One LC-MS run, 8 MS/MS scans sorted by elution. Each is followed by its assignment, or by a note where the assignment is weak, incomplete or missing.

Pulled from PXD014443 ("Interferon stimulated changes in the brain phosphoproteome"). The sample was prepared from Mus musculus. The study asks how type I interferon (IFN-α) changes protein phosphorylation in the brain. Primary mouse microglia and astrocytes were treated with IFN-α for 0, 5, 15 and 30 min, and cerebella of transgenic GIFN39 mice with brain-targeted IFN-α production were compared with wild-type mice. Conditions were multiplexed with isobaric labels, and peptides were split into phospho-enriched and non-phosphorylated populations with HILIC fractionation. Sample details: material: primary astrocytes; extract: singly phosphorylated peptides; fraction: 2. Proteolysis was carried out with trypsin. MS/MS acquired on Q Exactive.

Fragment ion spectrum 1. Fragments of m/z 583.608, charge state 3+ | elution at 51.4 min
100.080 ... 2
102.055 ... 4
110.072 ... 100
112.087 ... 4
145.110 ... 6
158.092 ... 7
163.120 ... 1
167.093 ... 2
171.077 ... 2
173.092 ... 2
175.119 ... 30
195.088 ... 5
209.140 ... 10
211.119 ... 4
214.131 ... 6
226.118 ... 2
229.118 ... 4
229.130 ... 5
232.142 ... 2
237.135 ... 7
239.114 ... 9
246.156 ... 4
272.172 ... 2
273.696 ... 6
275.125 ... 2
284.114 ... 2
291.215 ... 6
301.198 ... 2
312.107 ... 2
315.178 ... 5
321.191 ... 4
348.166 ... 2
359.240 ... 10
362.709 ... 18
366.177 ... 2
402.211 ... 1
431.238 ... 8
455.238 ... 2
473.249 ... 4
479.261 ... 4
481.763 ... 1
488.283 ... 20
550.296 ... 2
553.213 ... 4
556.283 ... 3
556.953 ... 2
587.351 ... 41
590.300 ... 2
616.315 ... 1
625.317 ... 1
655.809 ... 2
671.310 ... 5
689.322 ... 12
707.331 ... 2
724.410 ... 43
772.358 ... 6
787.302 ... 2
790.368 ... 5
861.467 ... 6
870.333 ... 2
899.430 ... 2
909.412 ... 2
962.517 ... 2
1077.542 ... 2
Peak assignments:
175.12 y1
246.16 y2
359.24 y3
488.28 y4
587.35 y5
724.41 y6
362.71 y6^2
861.47 y7
431.24 y7^2
962.52 y8
481.76 y8^2
1077.54 y9
625.32 y11^2
232.14 b1
787.30 b6
158.09 y1-NH3
229.13 y2-NH3
616.32 y11-H2O^2
315.18 b2-H2O
402.21 b3-H3PO4
473.25 b4-H3PO4
553.21 b4-H2O
689.32 b6-H3PO4
790.37 b7-H3PO4
870.33 b7-H2O
173.09 int AT
209.14 int HV-CO
211.12 int TH-CO
229.12 int VE
237.14 int HV
239.11 int TH
275.13 int HH
348.17 int HVE-H2O
366.18 int HVE
479.26 int HVEL
102.06 immonium E
110.07 immonium H
112.09 immonium R-NH3
145.11 tag ion
Assignment: [+144.1021]-STS[+79.9663]ATDTHHVELAR (prob. 0.40) or [+144.1021]-S[+79.9663]TSATDTHHVELAR (prob. 0.35) or [+144.1021]-ST[+79.9663]SATDTHHVELAR (prob. 0.20)
The doubt is over which residue is modified.

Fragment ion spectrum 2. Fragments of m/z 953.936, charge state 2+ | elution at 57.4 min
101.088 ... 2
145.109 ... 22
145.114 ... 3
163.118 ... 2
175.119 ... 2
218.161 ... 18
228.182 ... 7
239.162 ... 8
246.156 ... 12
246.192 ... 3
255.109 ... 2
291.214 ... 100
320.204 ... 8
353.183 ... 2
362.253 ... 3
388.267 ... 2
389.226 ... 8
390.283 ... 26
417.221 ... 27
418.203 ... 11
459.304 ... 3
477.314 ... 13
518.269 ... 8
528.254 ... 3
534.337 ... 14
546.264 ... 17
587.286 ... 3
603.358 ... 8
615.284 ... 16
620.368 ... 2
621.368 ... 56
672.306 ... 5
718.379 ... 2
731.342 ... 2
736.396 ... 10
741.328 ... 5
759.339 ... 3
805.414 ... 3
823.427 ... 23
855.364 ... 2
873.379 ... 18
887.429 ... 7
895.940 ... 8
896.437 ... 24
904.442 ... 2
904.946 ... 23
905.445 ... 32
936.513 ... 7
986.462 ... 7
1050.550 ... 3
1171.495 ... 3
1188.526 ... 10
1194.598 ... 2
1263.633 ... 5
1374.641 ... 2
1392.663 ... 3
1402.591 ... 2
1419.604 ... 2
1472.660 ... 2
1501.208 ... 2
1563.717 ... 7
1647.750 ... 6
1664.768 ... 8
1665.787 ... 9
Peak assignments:
291.21 y1
390.28 y2
477.31 y3
534.34 y4
621.37 y5
736.40 y6
823.43 y7
936.51 y8
1050.55 y9
1194.60 y11
246.16 b1
417.22 b3
546.26 b4
459.30 y3-H2O
603.36 y5-H2O
718.38 y6-H2O
805.41 y7-H2O
1263.63 y12-H3PO4
1392.66 y13-H3PO4
528.25 b4-H2O
615.28 b5-H3PO4
672.31 b6-H3PO4
759.34 b7-H3PO4
873.38 b8-H3PO4
986.46 b9-H3PO4
1188.53 b11-H3PO4
1419.60 b14-H3PO4
218.16 a1
389.23 a3
518.27 a4
904.95 p-H3PO4^2
145.11 tag ion
905.45 p-H3PO4^2+i
Assignment: [+144.1021]-TGNES[+79.9663]GSNLSDSGSVK[+144.1021] (prob. 0.95) or [+144.1021]-TGNESGS[+79.9663]NLSDSGSVK[+144.1021] (prob. 0.05)
The doubt is over which residue is modified.
Mods: an iTRAQ 4-plex tag on the N-terminus, phosphorylation on S5 and an iTRAQ 4-plex tag on K16
Chemical formula: C67[13C]6H124N21[15N]2O34P
Calculated monoisotopic mass: 1905.8561 Da

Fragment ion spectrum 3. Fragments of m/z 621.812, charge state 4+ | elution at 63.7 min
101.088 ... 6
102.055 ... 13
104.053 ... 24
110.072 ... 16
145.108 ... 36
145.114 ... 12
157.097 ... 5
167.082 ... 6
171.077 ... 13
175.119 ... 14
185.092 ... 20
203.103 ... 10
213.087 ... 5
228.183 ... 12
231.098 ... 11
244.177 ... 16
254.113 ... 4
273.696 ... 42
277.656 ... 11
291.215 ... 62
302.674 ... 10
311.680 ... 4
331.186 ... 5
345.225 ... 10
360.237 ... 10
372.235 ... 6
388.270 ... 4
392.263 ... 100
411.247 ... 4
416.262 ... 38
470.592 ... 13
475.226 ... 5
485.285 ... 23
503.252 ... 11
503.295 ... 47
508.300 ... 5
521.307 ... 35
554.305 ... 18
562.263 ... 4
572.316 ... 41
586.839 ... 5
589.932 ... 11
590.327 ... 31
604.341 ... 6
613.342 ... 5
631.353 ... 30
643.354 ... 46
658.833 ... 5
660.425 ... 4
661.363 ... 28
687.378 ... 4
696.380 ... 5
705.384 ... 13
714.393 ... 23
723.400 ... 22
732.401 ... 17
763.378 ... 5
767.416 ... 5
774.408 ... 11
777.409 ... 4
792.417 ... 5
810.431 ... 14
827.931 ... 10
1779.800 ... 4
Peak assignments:
291.22 y1
392.26 y2
521.31 y3
311.68 y4^2
723.40 y5
810.43 y6
244.18 b1
345.23 b2
416.26 b3
503.30 b4
590.33 b5
661.36 b6
732.40 b7
604.34 y4-H2O
302.67 y4-H2O^2
705.38 y5-H2O
792.42 y6-H2O
777.41 y12-H3PO4^2
827.93 y13-H3PO4^2
485.29 b4-H2O
572.32 b5-H2O
643.35 b6-H2O
714.39 b7-H2O
631.35 b11-H3PO4^2
763.38 b13-H2O^2
388.27 a3
157.10 int PS-CO
167.08 int PS-H2O
185.09 int PS
203.10 int TT
213.09 int TE-H2O
231.10 int TE
360.24 int SK[+144.1021]
102.06 immonium E
104.05 immonium M
145.11 tag ion
Assignment: [+144.1021]-VTASSAATSK[+144.1021]S[+79.9663]PSMSTTETK[+144.1021] (prob. 0.75) or [+144.1021]-VTASSAATS[+79.9663]K[+144.1021]SPSMSTTETK[+144.1021] (prob. 0.20)
The doubt is over which residue is modified.

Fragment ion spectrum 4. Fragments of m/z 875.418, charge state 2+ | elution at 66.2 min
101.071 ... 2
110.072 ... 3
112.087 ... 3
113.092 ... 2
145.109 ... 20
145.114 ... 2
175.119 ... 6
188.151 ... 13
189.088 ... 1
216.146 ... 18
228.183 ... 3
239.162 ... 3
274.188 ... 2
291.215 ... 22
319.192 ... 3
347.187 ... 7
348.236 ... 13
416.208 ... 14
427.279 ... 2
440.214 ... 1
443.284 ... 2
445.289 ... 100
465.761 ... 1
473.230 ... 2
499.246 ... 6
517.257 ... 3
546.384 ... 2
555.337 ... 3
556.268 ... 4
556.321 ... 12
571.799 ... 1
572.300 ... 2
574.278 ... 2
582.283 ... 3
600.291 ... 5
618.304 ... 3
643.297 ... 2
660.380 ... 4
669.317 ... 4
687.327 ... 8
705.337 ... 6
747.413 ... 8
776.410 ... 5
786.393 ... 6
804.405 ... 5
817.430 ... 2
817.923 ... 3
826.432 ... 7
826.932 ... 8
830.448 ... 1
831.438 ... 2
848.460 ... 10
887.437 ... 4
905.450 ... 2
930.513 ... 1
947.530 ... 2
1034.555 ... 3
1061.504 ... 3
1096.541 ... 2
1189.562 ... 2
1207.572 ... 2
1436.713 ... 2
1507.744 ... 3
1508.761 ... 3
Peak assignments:
291.22 y1
348.24 y2
445.29 y3
660.38 y5
747.41 y6
848.46 y7
947.53 y8
1034.56 y9
216.15 b1
347.19 b2
274.19 y1-NH3
427.28 y3-H2O
555.34 y4-H2O
556.32 y4-NH3
830.45 y7-H2O
831.44 y7-NH3
1436.71 y13-H3PO4
416.21 b3-H3PO4
517.26 b4-H3PO4
618.30 b5-H3PO4
705.34 b6-H3PO4
804.41 b7-H3PO4
905.45 b8-H3PO4
1207.57 b11-H3PO4
188.15 a1
319.19 a2
826.43 p-H3PO4^2
189.09 int TS
101.07 immonium Q
145.11 tag ion
826.93 p-H3PO4^2+i
Assignment: [+144.1021]-AMS[+79.9663]TTSVTSSQPGK[+144.1021] (prob. 0.95)
Mods: an iTRAQ 4-plex tag on the N-terminus, phosphorylation on S3 and an iTRAQ 4-plex tag on K14
Chemical formula: C63[13C]6H121N18[15N]2O28PS
Calculated monoisotopic mass: 1748.8260 Da

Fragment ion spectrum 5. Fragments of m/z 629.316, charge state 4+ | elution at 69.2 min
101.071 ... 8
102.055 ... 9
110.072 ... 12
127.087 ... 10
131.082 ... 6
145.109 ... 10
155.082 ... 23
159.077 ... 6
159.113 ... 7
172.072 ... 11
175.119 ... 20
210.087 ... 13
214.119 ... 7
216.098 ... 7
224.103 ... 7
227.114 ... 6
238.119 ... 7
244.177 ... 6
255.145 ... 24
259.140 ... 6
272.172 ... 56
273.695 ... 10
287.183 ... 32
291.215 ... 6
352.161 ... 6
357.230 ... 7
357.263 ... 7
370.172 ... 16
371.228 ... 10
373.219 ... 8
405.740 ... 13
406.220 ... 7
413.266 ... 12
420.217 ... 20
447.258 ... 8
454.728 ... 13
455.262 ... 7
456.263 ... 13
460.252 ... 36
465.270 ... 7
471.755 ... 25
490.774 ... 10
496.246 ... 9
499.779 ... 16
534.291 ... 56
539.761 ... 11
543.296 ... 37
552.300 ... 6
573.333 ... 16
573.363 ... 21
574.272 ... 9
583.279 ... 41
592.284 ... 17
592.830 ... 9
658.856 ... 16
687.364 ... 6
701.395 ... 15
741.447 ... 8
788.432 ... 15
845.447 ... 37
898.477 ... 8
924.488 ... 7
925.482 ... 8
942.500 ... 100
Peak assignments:
175.12 y1
272.17 y2
373.22 y3
460.25 y4
573.33 y5
701.40 y6
788.43 y7
845.45 y8
942.50 y9
471.76 y9^2
420.22 b5^2
255.15 y2-NH3
924.49 y9-H2O
925.48 y9-NH3
573.36 b3-H3PO4
287.18 b3-H3PO4^2
741.45 b5-H3PO4
371.23 b5-H3PO4^2
454.73 b6-H2O^2
465.27 b7-H3PO4^2
552.30 b9-H3PO4^2
592.28 b9-H2O^2
658.86 b11-H3PO4^2
687.36 b12-H3PO4^2
127.09 int PG-CO
131.08 int AS-CO
155.08 int PG
159.08 int AS
172.07 int NG
214.12 int VN
216.10 int SQ
370.17 int NGTP
101.07 immonium Q
145.11 tag ion
Assignment: [+144.1021]-SK[+144.1021]S[+79.9663]PASTSSVNGTPGSQLSTPR (prob. 0.75) or [+144.1021]-S[+79.9663]K[+144.1021]SPASTSSVNGTPGSQLSTPR (prob. 0.25)
The doubt is over which residue is modified.

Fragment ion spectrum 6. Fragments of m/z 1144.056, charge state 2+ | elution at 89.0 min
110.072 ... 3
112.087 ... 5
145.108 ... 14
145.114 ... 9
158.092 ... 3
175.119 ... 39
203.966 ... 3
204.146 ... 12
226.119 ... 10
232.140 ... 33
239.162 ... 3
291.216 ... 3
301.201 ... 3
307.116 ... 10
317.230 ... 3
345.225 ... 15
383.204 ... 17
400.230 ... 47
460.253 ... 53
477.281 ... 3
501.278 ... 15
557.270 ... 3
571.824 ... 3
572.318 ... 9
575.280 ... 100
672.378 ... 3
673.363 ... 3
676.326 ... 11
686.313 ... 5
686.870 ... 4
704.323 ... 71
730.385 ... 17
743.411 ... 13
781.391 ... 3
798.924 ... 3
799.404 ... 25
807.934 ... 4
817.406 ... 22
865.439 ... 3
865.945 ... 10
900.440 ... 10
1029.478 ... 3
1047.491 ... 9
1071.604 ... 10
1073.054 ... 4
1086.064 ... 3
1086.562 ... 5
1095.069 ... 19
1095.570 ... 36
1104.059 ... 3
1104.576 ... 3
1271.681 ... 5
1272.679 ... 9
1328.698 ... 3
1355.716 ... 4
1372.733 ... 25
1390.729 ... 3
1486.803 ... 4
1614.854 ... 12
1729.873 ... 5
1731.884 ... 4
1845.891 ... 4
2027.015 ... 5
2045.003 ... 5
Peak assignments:
175.12 y1
400.23 y3
501.28 y4
572.32 y5
673.36 y6
730.39 y7
232.14 b1
345.23 b2
460.25 b3
575.28 b4
704.32 b5
817.41 b6
1047.49 b8
1390.73 b10
158.09 y1-NH3
383.20 y3-NH3
1071.60 y9-H3PO4
571.82 y10-H3PO4^2
1271.68 y11-H3PO4
676.33 y11-H2O^2
743.41 y13-H3PO4^2
1614.85 y14-H3PO4
807.93 y14-H3PO4^2
1729.87 y15-H3PO4
865.44 y15-H3PO4^2
557.27 b4-H2O
686.31 b5-H2O
900.44 b7-H2O
1029.48 b8-H2O
1372.73 b10-H2O
686.87 b10-H2O^2
204.15 a1
317.23 a2
1095.07 p-H3PO4^2
226.12 int PQ
112.09 immonium R-NH3
145.11 tag ion
1095.57 p-H3PO4^2+i
Assignment: [+144.1021]-SIDDEITEAK[+144.1021]S[+79.9663]GTATPQR (prob. 0.99)
Mods: an iTRAQ 4-plex tag on the N-terminus, an iTRAQ 4-plex tag on K10 and phosphorylation on S11
Chemical formula: C86[13C]6H156N25[15N]2O38P
Calculated monoisotopic mass: 2286.0984 Da

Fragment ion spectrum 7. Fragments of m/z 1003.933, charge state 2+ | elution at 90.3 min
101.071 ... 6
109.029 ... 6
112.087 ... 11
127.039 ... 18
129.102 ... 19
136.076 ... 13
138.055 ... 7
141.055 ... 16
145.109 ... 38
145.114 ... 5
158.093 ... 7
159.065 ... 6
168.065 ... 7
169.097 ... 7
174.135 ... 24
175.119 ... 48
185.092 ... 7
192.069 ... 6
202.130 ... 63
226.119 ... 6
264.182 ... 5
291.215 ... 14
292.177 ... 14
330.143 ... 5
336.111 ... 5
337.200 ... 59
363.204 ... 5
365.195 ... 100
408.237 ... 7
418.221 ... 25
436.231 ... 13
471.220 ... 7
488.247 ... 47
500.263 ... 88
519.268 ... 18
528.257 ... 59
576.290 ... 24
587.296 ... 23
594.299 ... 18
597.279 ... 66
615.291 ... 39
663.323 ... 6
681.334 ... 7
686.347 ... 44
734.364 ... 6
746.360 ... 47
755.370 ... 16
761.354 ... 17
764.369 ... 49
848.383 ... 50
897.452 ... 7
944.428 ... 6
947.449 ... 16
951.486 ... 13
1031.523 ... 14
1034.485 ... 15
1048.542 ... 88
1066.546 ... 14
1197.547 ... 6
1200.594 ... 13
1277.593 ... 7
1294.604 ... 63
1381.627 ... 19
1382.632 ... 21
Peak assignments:
175.12 y1
202.13 b1
365.20 b2
528.26 b3
615.29 b4
158.09 y1-NH3
761.35 y9-H3PO4
848.38 y10-H3PO4
947.45 y11-H3PO4
1034.49 y12-H3PO4
1197.55 y13-H3PO4
1294.60 y14-H3PO4
1381.63 y15-H3PO4
597.28 b4-H2O
944.43 b7-H2O
174.14 a1
337.20 a2
500.26 a3
587.30 a4
185.09 int SP
112.09 immonium R-NH3
136.08 immonium Y
145.11 tag ion
1382.63 y15-H3PO4+i
Assignment: [+144.1021]-GYYSPYSVSGSGSTAGS[+79.9663]R (prob. 0.40) or [+144.1021]-GYYSPYSVSGSGS[+79.9663]TAGSR (prob. 0.25) or [+144.1021]-GYYSPYSVSGS[+79.9663]GSTAGSR (prob. 0.20) or [+144.1021]-GYYSPYSVSGSGST[+79.9663]AGSR (prob. 0.10)
The doubt is over which residue is modified.

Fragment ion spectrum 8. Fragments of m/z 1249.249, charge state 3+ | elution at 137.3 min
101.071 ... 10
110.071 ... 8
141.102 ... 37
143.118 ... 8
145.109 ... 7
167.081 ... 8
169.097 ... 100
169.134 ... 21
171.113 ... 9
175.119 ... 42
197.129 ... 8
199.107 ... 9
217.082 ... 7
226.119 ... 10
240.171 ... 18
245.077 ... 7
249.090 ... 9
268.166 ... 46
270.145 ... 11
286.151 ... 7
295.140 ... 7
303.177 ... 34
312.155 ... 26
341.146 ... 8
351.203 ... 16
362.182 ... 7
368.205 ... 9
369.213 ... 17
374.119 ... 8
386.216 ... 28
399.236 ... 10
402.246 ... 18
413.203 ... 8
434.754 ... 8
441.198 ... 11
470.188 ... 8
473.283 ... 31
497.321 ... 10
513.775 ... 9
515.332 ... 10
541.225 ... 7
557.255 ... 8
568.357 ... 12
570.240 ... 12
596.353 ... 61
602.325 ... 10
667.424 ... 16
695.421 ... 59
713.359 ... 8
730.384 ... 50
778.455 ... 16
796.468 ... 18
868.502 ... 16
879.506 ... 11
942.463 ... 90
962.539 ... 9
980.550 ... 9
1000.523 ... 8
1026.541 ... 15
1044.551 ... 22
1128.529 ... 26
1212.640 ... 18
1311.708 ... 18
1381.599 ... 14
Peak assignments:
175.12 y1
303.18 y2
402.25 y3
473.28 y4
602.33 y5
730.38 y6
942.46 y8
1128.53 y10
386.22 b3
596.35 b5
695.42 b6
796.47 b7
1044.55 b9
1212.64 b11
1311.71 b12
286.15 y2-NH3
713.36 y6-NH3
368.21 b3-H2O
778.46 b7-H2O
879.51 b8-CH4SO
980.55 b9-CH4SO
1026.54 b9-H2O
568.36 a5
667.42 a6
141.10 int PA-CO
143.12 int AV-CO
169.10 int PA
169.13 int VP-CO
171.11 int AV
197.13 int VP
199.11 int TP
217.08 int ES
245.08 int DE
249.09 int TM[+15.9949]
268.17 int PAV
270.15 int TPA
312.16 int PVD
341.15 int PDQ
369.21 int TPAV
374.12 int DEE
441.20 int PVDE
470.19 int EPDQ
541.23 int PDQEA
570.24 int PVDEE
101.07 immonium Q
145.11 tag ion
Assignment: [+144.1021]-GPSPLVTM[+15.9949]TPAVPAVT[+79.9663]PVDEESSDGEPDQEAVQR (prob. 0.45) or [+144.1021]-GPSPLVTM[+15.9949]TPAVPAVTPVDEESS[+79.9663]DGEPDQEAVQR (prob. 0.25) or [+144.1021]-GPSPLVTM[+15.9949]TPAVPAVTPVDEES[+79.9663]SDGEPDQEAVQR (prob. 0.20)
The doubt is over which residue is modified.